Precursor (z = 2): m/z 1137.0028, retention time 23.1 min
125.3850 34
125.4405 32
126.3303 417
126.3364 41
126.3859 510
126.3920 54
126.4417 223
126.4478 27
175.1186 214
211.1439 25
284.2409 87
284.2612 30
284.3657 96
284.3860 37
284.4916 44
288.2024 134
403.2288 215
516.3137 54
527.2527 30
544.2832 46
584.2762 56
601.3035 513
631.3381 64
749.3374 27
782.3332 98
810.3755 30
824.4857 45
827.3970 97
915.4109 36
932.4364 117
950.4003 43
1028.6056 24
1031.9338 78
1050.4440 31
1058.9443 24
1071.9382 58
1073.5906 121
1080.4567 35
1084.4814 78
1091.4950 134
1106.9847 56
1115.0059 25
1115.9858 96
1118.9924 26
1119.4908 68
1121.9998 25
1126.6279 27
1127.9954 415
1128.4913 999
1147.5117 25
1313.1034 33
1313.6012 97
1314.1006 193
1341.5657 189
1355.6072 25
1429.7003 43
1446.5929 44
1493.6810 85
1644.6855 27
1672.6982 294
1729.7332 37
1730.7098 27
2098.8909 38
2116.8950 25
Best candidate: LPYGGQC[Carbamidomethyl]RPC[Carbamidomethyl]PC[Carbamidomethyl]PEGPGSQR
Conf.: 99%
Error: -1.1 ppm
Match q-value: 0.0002
Source protein: Laminin subunit beta-2 (LAMB2, P55268)
Organism: Homo sapiens
Residues whose order the peaks leave open: G4-C7, P9-C10, P11-C12, P13-E14, P16-Q19
Fragment matches: {"y(1)": 175.1186, "y(5)": 544.2832, "y(6)": 601.3035, "y(8)": 827.3970, "y(10)": 1084.4814, "y(12)": 1341.5657, "y(13)++": 749.3374, "y(17)++": 950.4003, "y(18)++": 1031.9338, "y(19)++": 1080.4567, "b(2)": 211.1439, "b(8)": 932.4364, "b(12)": 1446.5929, "b(14)": 1672.6982, "b(15)": 1729.7332, "b(19)": 2098.8909, "y(5)-NH3": 527.2527, "y(6)-NH3": 584.2762, "y(8)-NH3": 810.3755, "y(19)-NH3++": 1071.9382, "b(8)-NH3": 915.4109, "precursor-H2O++": 1127.9954, "precursor-NH3++": 1128.4913}

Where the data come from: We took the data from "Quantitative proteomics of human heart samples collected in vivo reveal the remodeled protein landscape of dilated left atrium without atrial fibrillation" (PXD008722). The sample is from Homo sapiens. Conditions of this sample: material: right atrium biopsy; clinical group: mitral valve regurgitation; fraction: 11. Proteolytic enzyme: trypsin. These are HCD spectra acquired on Q Exactive.